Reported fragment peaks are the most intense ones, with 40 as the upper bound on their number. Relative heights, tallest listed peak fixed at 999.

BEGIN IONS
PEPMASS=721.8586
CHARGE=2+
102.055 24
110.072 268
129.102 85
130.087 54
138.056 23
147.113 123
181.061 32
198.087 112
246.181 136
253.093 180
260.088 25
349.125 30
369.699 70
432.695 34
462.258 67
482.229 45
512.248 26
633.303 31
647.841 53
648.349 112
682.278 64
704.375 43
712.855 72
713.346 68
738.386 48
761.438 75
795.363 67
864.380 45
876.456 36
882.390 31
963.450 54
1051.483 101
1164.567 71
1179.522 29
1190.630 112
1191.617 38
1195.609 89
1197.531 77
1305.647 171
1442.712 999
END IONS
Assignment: HDNSLDISVSEVK
Probability correct: 99%
Chemical formula: C60H99N17O24
Calculated monoisotopic mass: 1441.7049 Da
Intensity explained: 83%
Backbone bonds with an ion: 9 of 12
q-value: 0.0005
Assigned peaks:
1442.712 → parent
110.072 → Imm-H
253.093 → b2
1305.647 → y12
246.181 → y2
147.113 → y1
1190.630 → y11
648.349 → y6
1051.483 → b10-NH3
129.102 → y1-H2O
1197.531 → b11
761.438 → y7
712.855 → parent-H2O++
713.346 → parent-NH3++
462.258 → y4
795.363 → b7
682.278 → b6
963.450 → b9-H2O
130.087 → y1-NH3
482.229 → b9-H2O++
864.380 → b8-H2O
876.456 → y8
432.695 → b8-H2O++
882.390 → b8
349.125 → b3-H2O
1179.522 → b11-H2O
102.055 → Imm-E

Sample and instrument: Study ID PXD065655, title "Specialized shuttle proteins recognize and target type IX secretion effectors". The sample analysed here came from Flavobacterium johnsoniae. Conditions of this sample: strain: CJ1827 (streptomycin-resistant derivative of ATCC 17061); material: cell lysate; medium: Casitone Yeast Extract (CYE); extract: anti-GFP co-immunoprecipitation after DSSO cross-linking. Peptides were produced with trypsin as the protease. The mass spectrometer was Q Exactive Plus. The software merged each recognised isotope cluster into one peak at charge 1.